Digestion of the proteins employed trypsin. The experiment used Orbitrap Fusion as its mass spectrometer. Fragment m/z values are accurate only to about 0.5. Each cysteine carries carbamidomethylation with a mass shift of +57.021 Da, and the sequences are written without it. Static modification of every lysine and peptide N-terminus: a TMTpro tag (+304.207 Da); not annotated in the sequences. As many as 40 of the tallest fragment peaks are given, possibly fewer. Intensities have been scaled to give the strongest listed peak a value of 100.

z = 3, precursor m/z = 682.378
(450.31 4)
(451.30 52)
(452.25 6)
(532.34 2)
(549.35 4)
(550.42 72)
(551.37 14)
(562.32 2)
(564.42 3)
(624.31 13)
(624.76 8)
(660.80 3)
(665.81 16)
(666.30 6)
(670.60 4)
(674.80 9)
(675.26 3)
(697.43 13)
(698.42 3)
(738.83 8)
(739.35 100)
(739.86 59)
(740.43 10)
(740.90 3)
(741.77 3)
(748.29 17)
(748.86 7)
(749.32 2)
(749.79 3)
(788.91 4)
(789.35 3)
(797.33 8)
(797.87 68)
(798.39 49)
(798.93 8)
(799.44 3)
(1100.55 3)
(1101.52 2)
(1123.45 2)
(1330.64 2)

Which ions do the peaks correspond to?
451.30: y1 +K | 550.42: y2 +V | 697.43: y3 +F | 798.39: y4 +T | 562.32: b3 +GTV | 1100.55: b7 | 624.31: b8²⁺ +F | 674.80: b9²⁺ +T | 748.29: b10²⁺ +F | 797.87: b11²⁺ +V | 532.34: y2-H2O | 1330.64: b9-H2O | 665.81: b9-H2O²⁺ | 739.35: b10-H2O²⁺ | 788.91: b11-H2O²⁺ | 452.25: y1 iso1 | 551.37: y2 iso1 | 698.42: y3 iso1 | 1101.52: b7 iso1

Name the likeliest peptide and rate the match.
GTVFFDEFTFVK
How sure: 99%